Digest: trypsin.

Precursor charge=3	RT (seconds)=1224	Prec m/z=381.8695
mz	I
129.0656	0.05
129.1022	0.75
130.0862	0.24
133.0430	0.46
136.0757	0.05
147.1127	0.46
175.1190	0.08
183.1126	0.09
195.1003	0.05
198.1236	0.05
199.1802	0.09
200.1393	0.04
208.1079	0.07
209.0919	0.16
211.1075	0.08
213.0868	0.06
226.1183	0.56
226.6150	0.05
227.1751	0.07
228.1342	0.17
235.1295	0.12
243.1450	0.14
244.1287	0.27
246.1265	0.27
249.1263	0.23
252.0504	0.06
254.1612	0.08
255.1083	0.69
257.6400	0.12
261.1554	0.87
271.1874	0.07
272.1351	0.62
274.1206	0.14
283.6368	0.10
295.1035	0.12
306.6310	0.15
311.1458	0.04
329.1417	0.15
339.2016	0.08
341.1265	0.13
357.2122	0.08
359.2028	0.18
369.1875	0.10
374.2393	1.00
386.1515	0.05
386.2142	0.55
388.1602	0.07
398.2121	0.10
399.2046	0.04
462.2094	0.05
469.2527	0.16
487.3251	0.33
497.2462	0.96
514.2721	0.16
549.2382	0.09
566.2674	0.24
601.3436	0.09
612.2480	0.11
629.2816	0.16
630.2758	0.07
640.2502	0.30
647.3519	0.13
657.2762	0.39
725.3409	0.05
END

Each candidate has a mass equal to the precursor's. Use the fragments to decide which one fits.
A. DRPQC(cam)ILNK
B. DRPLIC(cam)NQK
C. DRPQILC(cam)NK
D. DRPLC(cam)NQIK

A: DRPQC(cam)ILNK.

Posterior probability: 0.99
Ions assigned:
y(1)+ +K	147.11
y(2)+ +N	261.16
y(3)+ +L	374.24
y(4)+ +I	487.33
y(5)+ +C(cam)	647.35
b(2)+ +DR	272.14
b(3)+ +P	369.19
b(4)+ +Q	497.25
b(4)++	249.13
b(5)+ +C(cam)	657.28
b(5)++	329.14
y(1)-H2O+	129.10
y(1)-NH3+	130.09
y(2)-H2O+	243.15
y(2)-NH3+	244.13
y(3)-NH3+	357.21
b(2)-NH3+	255.11
b(5)-NH3+	640.25
a(4)+	469.25
a(5)+	629.28
internal PQ-CO	198.12
internal IL-CO	199.18
internal LN-CO	200.14
internal PQ	226.12
internal IL	227.18
internal LN	228.13
internal C(cam)I-CO	246.13
internal RP	254.16
internal C(cam)I	274.12
internal PQC(cam)	386.15
imm(C(cam))	133.04